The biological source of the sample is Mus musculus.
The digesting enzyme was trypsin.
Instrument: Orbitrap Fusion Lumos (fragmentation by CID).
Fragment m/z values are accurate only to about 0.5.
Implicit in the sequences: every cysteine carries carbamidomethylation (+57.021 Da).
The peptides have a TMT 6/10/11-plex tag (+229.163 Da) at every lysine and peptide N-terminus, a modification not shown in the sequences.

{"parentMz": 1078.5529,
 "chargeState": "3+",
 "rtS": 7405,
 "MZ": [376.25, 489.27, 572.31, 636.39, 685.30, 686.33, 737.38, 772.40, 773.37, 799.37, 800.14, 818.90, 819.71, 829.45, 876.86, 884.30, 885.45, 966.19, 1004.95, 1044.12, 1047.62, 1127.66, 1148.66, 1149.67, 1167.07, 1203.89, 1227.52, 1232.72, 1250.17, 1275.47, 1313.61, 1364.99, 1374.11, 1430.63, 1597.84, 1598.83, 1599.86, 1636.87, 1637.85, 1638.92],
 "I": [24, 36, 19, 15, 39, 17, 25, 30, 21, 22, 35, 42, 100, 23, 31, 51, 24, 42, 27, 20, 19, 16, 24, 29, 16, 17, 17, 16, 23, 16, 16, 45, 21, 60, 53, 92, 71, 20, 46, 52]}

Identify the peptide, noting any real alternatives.
DVQLSGPGGSVQDGAPDLYTYFTM[Oxidation]LK (0.99)

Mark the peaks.
376.25: y1, 489.27: y2, 636.39: y3, 737.38: y4, 884.30: y5, 1047.62: y6, 1148.66: y7, 1636.87: y11, 818.90: y11++, 1004.95: y15++, 1275.47: y22++, 572.31: b3, 685.30: b4, 772.40: b5, 829.45: b6, 1127.66: b10, 1597.84: b15, 799.37: b15++, 686.33: b4 M+1, 885.45: y5 M+1

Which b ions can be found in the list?
b3, b4, b5, b6, b10 and b15.

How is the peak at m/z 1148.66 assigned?
At m/z 1148.66 the ion is y7, which denotes the last 7 residues (TYFTMLK), charge 1+.

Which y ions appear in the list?
y1, y2, y3, y4, y5, y6, y7, y11, y15 and y22.